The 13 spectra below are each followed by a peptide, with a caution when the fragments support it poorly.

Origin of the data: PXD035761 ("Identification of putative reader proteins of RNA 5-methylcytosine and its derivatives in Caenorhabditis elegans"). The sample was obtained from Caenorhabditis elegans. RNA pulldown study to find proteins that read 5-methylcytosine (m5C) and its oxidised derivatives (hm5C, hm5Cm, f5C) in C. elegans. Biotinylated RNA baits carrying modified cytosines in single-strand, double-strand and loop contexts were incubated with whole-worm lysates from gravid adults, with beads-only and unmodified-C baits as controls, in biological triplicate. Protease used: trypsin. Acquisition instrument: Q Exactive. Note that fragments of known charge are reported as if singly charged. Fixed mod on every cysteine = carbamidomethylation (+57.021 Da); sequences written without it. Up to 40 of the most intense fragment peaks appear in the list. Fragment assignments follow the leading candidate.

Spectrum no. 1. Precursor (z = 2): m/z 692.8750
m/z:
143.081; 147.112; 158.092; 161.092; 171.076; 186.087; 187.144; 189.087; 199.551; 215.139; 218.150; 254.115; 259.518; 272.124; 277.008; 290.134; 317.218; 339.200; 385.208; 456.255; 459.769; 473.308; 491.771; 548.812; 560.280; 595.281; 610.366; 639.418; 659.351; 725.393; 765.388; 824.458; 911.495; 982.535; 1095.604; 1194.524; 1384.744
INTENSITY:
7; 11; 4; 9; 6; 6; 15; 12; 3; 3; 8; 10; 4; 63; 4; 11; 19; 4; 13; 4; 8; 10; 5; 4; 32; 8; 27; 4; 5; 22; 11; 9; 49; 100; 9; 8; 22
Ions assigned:
mz,ion
147.112,y1
218.150,y2
317.218,y3
473.308,y5
610.366,y6
725.393,y7
824.458,y8
911.495,y9
456.255,y9++
982.535,y10
491.771,y10++
1095.604,y11
189.087,b2
290.134,b3
171.076,b2-H2O
272.124,b3-H2O
385.208,b4-H2O
161.092,a2
1384.744,prec
187.144,TI-CO internal
215.139,TI internal
Likeliest peptide: TSTIASVDHGVVAK
Match probability: 0.99

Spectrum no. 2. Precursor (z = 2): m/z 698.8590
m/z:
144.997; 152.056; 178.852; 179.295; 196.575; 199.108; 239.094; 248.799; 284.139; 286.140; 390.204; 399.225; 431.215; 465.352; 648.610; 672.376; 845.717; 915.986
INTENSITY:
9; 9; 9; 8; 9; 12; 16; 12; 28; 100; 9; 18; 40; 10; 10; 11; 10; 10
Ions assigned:
mz,ion
431.215,y4
286.140,b3
399.225,b4
199.108,PT internal
284.139,PW internal
Likeliest peptide: DGLIVNAPWPTVD
Match probability: 0.85

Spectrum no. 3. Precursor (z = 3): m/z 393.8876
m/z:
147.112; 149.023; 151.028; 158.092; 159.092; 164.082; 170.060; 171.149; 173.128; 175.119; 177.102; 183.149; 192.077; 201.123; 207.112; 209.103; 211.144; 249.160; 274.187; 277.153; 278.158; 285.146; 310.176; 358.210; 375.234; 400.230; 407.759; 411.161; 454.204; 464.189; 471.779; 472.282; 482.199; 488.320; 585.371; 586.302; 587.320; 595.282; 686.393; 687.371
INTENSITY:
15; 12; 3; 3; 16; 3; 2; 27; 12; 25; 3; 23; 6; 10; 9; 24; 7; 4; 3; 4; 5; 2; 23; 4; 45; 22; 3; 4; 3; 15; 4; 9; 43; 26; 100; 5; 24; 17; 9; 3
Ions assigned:
mz,ion
175.119,y1
274.187,y2
375.234,y3
488.320,y4
585.371,y5
209.103,b2
411.161,b4
482.199,b5
595.282,b6
158.092,y1-NH3
358.210,y3-NH3
464.189,b5-H2O
454.204,a5
173.128,TV-CO internal
183.149,IP-CO internal
201.123,TV internal
211.144,IP internal
Likeliest peptide: AHN(deam)SAIPITVR
Match probability: 0.95

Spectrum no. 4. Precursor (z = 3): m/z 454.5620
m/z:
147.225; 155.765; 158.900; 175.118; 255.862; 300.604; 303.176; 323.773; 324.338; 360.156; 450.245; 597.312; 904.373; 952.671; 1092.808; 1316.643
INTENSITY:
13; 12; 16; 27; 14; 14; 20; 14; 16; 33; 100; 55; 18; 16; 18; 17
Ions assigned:
mz,ion
175.118,y1
303.176,y2
450.245,y3
597.312,y4
360.156,PFD internal
Likeliest peptide: EKPFDFFFQR picked at isotope +1
Match probability: 0.90

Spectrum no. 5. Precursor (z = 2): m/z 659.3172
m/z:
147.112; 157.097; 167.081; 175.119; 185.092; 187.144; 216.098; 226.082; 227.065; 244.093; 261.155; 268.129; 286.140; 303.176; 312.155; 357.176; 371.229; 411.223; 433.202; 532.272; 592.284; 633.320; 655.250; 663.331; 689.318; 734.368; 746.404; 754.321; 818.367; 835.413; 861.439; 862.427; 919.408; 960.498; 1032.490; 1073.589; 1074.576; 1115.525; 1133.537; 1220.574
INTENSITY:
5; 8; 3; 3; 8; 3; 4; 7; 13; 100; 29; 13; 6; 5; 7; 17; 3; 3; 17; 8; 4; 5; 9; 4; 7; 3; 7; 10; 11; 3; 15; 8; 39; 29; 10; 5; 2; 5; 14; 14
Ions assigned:
mz,ion
175.119,y1
303.176,y2
689.318,y5
818.367,y6
919.408,y7
1032.490,y8
1133.537,y9
1220.574,y10
185.092,b2
286.140,b3
1115.525,y9-H2O
167.081,b2-H2O
268.129,b3-H2O
157.097,a2
Likeliest peptide: PSTLTEQEEQR
Match probability: 0.99

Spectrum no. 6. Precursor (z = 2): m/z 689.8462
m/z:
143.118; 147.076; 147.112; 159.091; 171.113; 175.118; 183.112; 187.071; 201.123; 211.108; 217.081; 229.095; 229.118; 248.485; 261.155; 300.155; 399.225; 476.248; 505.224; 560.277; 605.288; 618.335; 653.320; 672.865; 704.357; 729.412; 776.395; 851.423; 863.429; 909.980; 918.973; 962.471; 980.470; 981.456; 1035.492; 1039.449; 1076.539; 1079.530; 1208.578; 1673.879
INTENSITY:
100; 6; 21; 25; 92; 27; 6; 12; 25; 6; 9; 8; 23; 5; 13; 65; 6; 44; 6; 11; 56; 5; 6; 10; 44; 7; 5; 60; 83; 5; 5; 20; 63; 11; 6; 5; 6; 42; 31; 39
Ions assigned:
mz,ion
147.112,y1
261.155,y2
476.248,y5
605.288,y6
704.357,y7
851.423,y8
980.470,y9
1079.530,y10
1208.578,y11
171.113,b2
300.155,b3
399.225,b4
143.118,a2
187.071,EG internal
201.123,VE-CO internal
211.108,VE-H2O internal
229.118,VE internal
Likeliest peptide: AVEVEFVEGSANK
Match probability: 0.99

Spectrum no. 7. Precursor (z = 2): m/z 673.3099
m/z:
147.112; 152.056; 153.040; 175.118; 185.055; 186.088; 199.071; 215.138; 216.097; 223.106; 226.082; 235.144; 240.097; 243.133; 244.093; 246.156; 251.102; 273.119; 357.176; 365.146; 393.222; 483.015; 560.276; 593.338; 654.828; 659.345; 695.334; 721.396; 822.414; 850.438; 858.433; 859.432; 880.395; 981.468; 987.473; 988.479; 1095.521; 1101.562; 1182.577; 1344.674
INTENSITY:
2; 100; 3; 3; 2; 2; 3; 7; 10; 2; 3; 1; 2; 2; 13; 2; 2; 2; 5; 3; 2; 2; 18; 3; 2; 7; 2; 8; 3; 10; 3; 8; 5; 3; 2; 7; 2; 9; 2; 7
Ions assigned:
mz,ion
175.118,y1
246.156,y2
393.222,y3
593.338,y5
721.396,y6
850.438,y7
981.468,y8
1095.521,y9
251.102,b2
365.146,b3
223.106,a2
Likeliest peptide: YSNMEQSLFAR
Match probability: 0.90

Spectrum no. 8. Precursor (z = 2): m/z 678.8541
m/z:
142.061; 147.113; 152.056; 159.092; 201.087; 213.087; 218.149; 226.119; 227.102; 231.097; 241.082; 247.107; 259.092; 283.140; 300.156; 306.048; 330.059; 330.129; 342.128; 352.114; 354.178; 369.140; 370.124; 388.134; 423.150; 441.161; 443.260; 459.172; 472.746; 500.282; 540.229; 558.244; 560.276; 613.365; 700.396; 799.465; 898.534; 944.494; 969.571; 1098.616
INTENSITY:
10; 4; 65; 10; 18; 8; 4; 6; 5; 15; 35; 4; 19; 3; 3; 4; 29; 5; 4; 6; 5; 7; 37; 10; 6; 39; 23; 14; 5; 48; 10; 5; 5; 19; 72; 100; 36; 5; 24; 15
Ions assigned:
mz,ion
147.113,y1
218.149,y2
443.260,y4
500.282,y5
613.365,y6
700.396,y7
799.465,y8
898.534,y9
969.571,y10
1098.616,y11
259.092,b2
388.134,b3
459.172,b4
558.244,b5
241.082,b2-H2O
370.124,b3-H2O
441.161,b4-H2O
540.229,b5-H2O
231.097,a2
201.087,Q(deam)A internal
226.119,PQ internal
283.140,GPQ internal
300.156,Q(deam)AV internal
330.129,EQ(deam)A internal
354.178,GPQA internal
Likeliest peptide: EEQ(deam)AVVSLGPQAK
Match probability: 0.99

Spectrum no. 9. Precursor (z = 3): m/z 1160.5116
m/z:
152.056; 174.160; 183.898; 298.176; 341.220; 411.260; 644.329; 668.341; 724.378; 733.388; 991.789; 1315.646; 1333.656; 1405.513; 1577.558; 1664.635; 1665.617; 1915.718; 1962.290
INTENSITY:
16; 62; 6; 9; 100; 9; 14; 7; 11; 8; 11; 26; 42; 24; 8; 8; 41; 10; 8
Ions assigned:
mz,ion
341.220,y3
644.329,y6
1405.513,y13
1577.558,y15
1664.635,y16
298.176,b3
411.260,b4
1333.656,b14-H2O
Likeliest peptide: TPVIGMPHAASTTSLVSYSGDGDDDDEDSSEPPK picked at isotope +2
Match probability: 0.60

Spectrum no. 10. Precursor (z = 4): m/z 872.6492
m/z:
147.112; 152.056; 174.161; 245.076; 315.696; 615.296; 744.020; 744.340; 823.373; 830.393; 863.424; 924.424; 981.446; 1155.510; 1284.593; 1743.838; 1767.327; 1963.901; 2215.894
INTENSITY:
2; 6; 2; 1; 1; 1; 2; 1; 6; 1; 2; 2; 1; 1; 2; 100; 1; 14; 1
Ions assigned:
mz,ion
147.112,y1
823.373,y7
924.424,y8
981.446,y9
1155.510,y11
245.076,b2
615.296,b5
744.340,b6
1963.901,b17
Likeliest peptide: DEIKEEPIDVDISEHVDPNTGSSGTN(deam)GNFGWK
Match probability: 0.75
Also possible: DEIKEEPIDVDISEHVDPNTGSSGTNGN(deam)FGWK (0.10)

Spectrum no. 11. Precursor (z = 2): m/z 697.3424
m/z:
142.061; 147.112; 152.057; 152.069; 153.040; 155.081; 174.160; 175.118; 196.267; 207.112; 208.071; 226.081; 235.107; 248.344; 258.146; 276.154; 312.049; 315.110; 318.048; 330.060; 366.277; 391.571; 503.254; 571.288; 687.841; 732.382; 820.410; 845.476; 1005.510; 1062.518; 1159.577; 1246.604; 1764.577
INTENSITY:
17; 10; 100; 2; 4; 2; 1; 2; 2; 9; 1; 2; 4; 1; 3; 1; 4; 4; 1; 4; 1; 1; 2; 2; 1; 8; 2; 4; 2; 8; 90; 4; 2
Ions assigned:
mz,ion
147.112,y1
276.154,y2
732.382,y6
845.476,y7
1005.510,y8
503.254,y8++
1062.518,y9
1159.577,y10
1246.604,y11
235.107,b2
258.146,y2-H2O
571.288,y10-H2O++
207.112,a2
155.081,PG internal
315.110,PGC internal
Likeliest peptide: FSPGCLTNQIQ(deam)K
Match probability: 0.90
Also possible: FSPGCLTN(deam)QIQK (0.05)

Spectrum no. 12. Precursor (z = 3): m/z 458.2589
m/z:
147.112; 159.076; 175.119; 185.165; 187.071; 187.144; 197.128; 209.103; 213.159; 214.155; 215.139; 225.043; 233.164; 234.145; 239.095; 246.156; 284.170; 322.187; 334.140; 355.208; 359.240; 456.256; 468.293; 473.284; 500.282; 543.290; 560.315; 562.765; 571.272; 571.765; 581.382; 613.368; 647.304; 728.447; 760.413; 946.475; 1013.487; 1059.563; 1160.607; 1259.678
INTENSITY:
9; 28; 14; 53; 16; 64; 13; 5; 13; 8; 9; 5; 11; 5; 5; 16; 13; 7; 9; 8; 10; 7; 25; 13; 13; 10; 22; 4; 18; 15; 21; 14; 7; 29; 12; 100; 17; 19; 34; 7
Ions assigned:
mz,ion
147.112,y1
234.145,y2
760.413,y6
946.475,y8
1059.563,y9
1160.607,y10
1259.678,y11
213.159,b2
185.165,a2
Likeliest peptide: LVTIGECRPLSK
Match probability: 0.99

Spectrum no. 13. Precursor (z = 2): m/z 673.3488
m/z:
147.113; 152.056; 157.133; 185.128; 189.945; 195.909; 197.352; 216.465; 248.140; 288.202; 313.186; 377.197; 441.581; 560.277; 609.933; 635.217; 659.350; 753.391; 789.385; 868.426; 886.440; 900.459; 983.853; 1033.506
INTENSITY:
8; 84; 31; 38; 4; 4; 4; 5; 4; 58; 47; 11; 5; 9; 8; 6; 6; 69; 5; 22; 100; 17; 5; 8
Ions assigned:
mz,ion
288.202,y2
789.385,y6
886.440,y7
1033.506,y8
185.128,b2
313.186,b3
868.426,y7-H2O
157.133,a2
Likeliest peptide: ALQFPPEGW(diox)LR
Match probability: 0.85